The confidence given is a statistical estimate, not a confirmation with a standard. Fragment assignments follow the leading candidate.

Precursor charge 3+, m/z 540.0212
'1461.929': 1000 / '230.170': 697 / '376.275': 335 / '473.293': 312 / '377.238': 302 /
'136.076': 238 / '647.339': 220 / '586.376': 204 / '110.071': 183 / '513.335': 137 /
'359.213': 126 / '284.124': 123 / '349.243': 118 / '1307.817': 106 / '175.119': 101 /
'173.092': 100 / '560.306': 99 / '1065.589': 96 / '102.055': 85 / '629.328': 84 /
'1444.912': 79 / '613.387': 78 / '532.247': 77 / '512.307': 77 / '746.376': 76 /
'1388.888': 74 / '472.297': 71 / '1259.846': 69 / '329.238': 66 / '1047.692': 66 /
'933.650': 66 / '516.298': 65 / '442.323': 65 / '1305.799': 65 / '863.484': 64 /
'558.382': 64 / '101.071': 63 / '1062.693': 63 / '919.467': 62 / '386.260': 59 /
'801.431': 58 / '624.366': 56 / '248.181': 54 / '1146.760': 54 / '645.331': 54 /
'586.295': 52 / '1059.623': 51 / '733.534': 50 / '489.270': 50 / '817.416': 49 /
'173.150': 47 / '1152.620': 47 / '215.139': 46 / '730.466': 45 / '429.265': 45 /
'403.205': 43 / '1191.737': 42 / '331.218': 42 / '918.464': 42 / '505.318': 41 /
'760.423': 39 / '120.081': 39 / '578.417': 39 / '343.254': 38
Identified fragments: 376.28 = y1, 733.53 = y2, 933.65 = y4, 1047.69 = y5, 1146.76 = y6, 1259.85 = y7, 359.21 = b1, 472.30 = b2, 613.39 = b7-NH3++, 331.22 = a1, 102.06 = imm E, 230.17 = intact tag
First choice: [+229.1629]-EIVNSLK[+229.1629]K[+229.1629] (strong)
Modifications: a TMT 6/10/11-plex tag on the N-terminus, a TMT 6/10/11-plex tag on K7 and a TMT 6/10/11-plex tag on K8
Elemental formula: C65[13C]12H135N14[15N]3O19
Monoisotopic mass: 1617.0434 Da
Error: -1.0 ppm
Explained intensity: 24%
Bonds covered: 6 of 7
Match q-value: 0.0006
Protein match: Fibroleukin (FGL2, Q14314)
Location: 87-94
Neutral mass: 1617.042 Da
Order not shown by the fragments: S5-L6

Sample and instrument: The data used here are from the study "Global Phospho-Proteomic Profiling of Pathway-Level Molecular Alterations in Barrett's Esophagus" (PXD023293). The biological material was derived from Homo sapiens. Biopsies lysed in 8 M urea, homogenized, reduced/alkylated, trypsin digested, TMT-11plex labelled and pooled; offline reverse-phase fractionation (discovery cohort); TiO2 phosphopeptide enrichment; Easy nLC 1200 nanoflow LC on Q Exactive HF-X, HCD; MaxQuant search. Proteolysis was carried out with trypsin. Spectra from Q Exactive HF-X. Processing: isotope clusters collapsed and converted to charge 1; other peaks left as measured.